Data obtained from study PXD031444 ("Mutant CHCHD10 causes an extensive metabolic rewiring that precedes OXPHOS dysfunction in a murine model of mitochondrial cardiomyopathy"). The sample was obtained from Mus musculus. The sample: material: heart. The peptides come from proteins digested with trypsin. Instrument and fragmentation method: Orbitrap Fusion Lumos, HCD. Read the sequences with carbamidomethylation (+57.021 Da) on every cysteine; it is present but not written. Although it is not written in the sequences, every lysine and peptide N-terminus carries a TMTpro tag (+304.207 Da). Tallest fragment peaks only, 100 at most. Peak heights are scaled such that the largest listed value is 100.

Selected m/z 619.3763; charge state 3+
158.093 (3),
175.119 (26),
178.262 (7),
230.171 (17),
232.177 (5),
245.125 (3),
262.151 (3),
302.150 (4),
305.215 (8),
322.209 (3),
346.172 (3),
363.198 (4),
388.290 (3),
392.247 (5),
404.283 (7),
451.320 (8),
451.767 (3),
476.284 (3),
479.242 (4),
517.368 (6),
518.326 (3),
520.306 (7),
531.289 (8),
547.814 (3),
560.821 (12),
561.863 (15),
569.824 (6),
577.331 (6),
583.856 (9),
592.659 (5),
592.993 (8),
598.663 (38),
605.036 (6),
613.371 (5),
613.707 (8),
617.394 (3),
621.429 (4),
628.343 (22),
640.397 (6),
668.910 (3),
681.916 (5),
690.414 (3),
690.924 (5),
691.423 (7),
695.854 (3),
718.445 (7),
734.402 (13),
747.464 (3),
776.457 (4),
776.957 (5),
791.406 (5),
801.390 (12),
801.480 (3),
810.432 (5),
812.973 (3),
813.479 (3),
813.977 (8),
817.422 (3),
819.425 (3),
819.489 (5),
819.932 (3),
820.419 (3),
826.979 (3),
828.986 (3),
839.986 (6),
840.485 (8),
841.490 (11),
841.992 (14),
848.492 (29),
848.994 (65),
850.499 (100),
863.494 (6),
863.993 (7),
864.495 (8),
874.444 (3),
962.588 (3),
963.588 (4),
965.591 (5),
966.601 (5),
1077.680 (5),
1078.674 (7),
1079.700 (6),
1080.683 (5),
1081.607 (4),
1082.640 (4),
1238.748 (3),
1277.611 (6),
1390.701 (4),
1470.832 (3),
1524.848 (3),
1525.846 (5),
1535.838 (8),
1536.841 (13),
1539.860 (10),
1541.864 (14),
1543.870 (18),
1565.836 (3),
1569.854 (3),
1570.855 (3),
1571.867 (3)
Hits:
1. SQVDKLTLTSR, probability 0.99
PTMs: only the fixed ones | Mass error: +2.5 ppm | Backbone bonds with an ion: 9 of 10 | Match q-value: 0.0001 | Source protein: Ornithine aminotransferase, mitochondrial (Oat, P29758) | Precursor neutral mass: 1855.107 Da | Order taken from the database: V3-D4
Peaks accounted for: 175.119 y1, 262.151 y2, 363.198 y3, 476.284 y4, 577.331 y5, 690.414 y6, 561.863 y7²⁺, 668.910 y9²⁺, 392.247 b1, 520.306 b2, 734.402 b4, 583.856 b5²⁺, 640.397 b6²⁺, 690.924 b7²⁺, 747.464 b8²⁺, 158.093 y1-NH3, 245.125 y2-NH3, 346.172 y3-NH3, 681.916 b7-H2O²⁺, 613.371 parent-H2O³⁺, 305.215 whole tag, 613.707 parent-H2O³⁺ 13C, 691.423 b7²⁺ 13C